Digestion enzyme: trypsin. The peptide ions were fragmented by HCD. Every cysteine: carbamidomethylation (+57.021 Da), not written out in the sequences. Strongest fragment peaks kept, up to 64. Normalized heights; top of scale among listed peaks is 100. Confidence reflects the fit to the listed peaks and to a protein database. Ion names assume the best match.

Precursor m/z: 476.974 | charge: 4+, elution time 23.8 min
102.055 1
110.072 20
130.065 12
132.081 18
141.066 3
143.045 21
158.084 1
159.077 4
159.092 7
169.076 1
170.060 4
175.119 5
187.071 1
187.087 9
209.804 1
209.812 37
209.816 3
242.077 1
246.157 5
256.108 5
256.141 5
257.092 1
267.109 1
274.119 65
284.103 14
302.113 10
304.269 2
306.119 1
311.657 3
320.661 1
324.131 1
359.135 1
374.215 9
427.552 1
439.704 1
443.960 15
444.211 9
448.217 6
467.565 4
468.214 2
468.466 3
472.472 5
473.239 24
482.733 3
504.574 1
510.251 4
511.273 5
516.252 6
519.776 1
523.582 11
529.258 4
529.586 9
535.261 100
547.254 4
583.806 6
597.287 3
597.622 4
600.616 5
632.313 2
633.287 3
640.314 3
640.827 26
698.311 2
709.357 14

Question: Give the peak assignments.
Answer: Imm-E (102.055); Imm-H (110.072); internal GE-CO (159.077); Imm-W (159.092); y1+ (175.119); internal GE (187.071); y2+ (246.157); y4++ (256.141); internal EH (267.109); a2+ (274.119); b2-H2O+ (284.103); b2+ (302.113); internal GEH-H2O (306.119); y5-H2O++ (311.657); y5++ (320.661); internal GEH (324.131); b3+ (359.135); y3+ (374.215); y10+++ (427.552); y14++++ (448.217); precursor-H2O++++ (472.472); y11+++ (473.239); y4+ (511.273); y12+++ (516.252); y8++ (519.776); y13+++ (535.261); y9++ (583.806); y14+++ (597.287); y14+++ M+1 (597.622); y10-NH3++ (632.313); b10++ (633.287); y5+ (640.314); y10++ (640.827); y11++ (709.357)

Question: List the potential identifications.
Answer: DWGEHNQRLEEHQAR (99%)